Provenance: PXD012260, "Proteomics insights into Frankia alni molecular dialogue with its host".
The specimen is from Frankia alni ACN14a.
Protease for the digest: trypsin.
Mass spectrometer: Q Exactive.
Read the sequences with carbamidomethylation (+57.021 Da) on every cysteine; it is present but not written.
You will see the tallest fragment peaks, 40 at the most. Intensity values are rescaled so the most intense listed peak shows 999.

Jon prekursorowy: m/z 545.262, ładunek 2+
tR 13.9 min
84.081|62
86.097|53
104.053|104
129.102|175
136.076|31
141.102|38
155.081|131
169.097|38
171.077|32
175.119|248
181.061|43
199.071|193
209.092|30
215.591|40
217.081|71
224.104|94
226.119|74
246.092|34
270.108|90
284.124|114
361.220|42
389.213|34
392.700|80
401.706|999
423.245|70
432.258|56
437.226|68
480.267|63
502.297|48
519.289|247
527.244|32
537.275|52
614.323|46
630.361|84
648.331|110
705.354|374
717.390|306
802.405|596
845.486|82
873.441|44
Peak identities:
| m/z | ion |
|---|---|
| 175.119 | y1 +R |
| 361.220 | y3 +SV |
| 432.258 | y4 +A |
| 519.289 | y5 +S |
| 648.331 | y6 +E |
| 705.354 | y7 +G |
| 802.405 | y8 +P |
| 401.706 | y8++ |
| 873.441 | y9 +A |
| 437.226 | y9++ |
| 217.081 | b2 +ES |
| 392.700 | y8-H2O++ |
| 199.071 | b2-H2O |
| 270.108 | b3-H2O |
| 141.102 | internal AP-CO |
| 155.081 | internal PG |
| 169.097 | internal AP |
| 226.119 | internal APG |
| 284.124 | internal PGE |
Leading candidate: ESAPGESASVR [99%]
Modifications: none; Elemental formula: C43H72N14O19; Calculated monoisotopic mass: 1088.5098 Da; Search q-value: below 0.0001; Protein match: Ribonuclease Y (rny, Q0RDW7); Position in protein: 184-194; Order not shown by the fragments: E1-S2, S9-V10
Probably mixed in: MNKSQLVDR (2+, m/z 545.79): b2 246.092, y3 389.213, y4 502.297, y5 630.361, y6 717.390, y7 845.486